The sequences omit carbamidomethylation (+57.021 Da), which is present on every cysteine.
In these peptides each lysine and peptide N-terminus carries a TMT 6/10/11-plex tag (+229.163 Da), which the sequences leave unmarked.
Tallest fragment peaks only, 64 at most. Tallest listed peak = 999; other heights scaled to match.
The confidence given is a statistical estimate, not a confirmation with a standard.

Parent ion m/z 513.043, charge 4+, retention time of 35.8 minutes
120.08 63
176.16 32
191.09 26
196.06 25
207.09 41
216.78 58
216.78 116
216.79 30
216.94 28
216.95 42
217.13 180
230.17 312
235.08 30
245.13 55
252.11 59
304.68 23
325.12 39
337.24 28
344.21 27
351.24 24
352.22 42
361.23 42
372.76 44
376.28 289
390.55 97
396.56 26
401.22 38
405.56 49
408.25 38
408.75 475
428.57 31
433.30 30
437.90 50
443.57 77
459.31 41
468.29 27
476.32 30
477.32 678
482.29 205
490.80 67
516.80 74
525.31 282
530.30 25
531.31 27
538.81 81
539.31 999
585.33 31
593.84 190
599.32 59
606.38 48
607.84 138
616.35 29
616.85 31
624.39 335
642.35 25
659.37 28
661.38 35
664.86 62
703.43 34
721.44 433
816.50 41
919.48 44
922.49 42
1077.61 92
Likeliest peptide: NKDFNHNPFTK
Confidence: near certain
Monoisotopic mass: 2048.1412 Da
Explained intensity: 72%
Cleavages seen: 10 of 10
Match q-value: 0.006
From protein: Hemocyanin type 1 (A0A7R6RYX0)
Specificity: one end was not made by the enzyme
Order not fixed by the main ion series: none
Annotation: y_1+ at 376.28, y_2+ at 477.32, y_3+ at 624.39, y_4+ at 721.44, y_4++ at 361.23, b_1+ at 344.21, b_2++ at 351.24, b_3+ at 816.50, b_3++ at 408.75, b_4++ at 482.29, b_5+ at 1077.61, b_5++ at 539.31, b_6++ at 607.84, b_6+++ at 405.56, b_7++ at 664.86, b_7+++ at 443.57, y_2-H2O+ at 459.31, y_3-H2O+ at 606.38, y_4-H2O+ at 703.43, y_4-H2O++ at 352.22, b_5-H2O++ at 530.30, b_6-NH3++ at 599.32, internal PF-CO at 217.13, internal PF at 245.13, internal NH at 252.11, imm. F at 120.08, tag ion at 230.17

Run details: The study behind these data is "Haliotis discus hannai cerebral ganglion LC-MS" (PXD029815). The material is from Haliotis discus hannai. Ganglia lysed in urea/SDS buffer, trypsin digested, desalted, TMT 10-plex labelled, high-pH C18 fractionated into 10 fractions; EASY-nLC 1200 with Q Exactive HF-X, positive DDA, top-40 HCD. Recorded for this sample: run type: fraction series; material: cerebral ganglion; time of day: 00:00 (group D) and 12:00 (group L) mixed in TMT set. The peptides result from digestion with trypsin. Fragmentation by HCD.